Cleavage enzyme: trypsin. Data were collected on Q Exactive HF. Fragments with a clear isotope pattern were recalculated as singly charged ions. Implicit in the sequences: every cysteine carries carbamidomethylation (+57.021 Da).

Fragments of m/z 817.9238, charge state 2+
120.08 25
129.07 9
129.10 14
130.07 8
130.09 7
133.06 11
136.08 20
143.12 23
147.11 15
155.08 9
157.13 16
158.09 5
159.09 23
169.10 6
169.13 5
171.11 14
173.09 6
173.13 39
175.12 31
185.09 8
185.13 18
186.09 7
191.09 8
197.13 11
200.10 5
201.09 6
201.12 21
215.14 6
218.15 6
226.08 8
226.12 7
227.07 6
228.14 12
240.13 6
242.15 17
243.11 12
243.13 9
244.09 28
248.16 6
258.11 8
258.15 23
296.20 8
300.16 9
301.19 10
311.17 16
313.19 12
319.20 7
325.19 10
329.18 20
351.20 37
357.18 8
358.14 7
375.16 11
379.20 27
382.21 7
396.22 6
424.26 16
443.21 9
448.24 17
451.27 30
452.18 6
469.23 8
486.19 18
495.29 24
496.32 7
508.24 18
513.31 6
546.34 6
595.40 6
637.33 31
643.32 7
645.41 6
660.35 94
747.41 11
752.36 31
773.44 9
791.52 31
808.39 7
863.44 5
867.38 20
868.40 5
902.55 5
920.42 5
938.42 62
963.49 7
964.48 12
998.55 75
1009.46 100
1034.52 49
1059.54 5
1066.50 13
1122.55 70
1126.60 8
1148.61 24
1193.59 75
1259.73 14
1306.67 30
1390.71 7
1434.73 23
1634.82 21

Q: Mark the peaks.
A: 175.12: y1+ +R; 451.27: y3+ +LY; 637.33: y5+ +AD; 752.36: y6+ +D; 867.38: y7+ +D; 938.42: y8+ +A; 1009.46: y9+ +A; 1122.55: y10+ +L; 1193.59: y11+ +A; 1306.67: y12+ +L; 1434.73: y14+ +GA; 201.12: b2+ +TV; 258.15: b3+ +G; 329.18: b4+ +A; 513.31: b6+ +LA; 158.09: y1-NH3+; 920.42: y8-H2O+; 240.13: b3-H2O+; 311.17: b4-H2O+; 424.26: b5-H2O+; 495.29: b6-H2O+; 173.13: a2+; 301.19: a4+; 129.07: int. GA; 157.13: int. AL-CO; 185.13: int. AL; 228.14: int. VGA; 242.15: int. GAL; 258.11: int. AAD; 300.16: int. ADL; 313.19: int. GALA; 136.08: Imm-Y

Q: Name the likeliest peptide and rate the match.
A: TVGALALAADDADLYR (99%)

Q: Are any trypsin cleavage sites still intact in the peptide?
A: None.

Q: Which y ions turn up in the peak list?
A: y1, y3, y5, y6, y7, y8, y9, y10, y11, y12 and y14.

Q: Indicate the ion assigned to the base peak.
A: For m/z 1009.46, the assignment is y9+: the last 9 residues (AADDADLYR), charge 1+.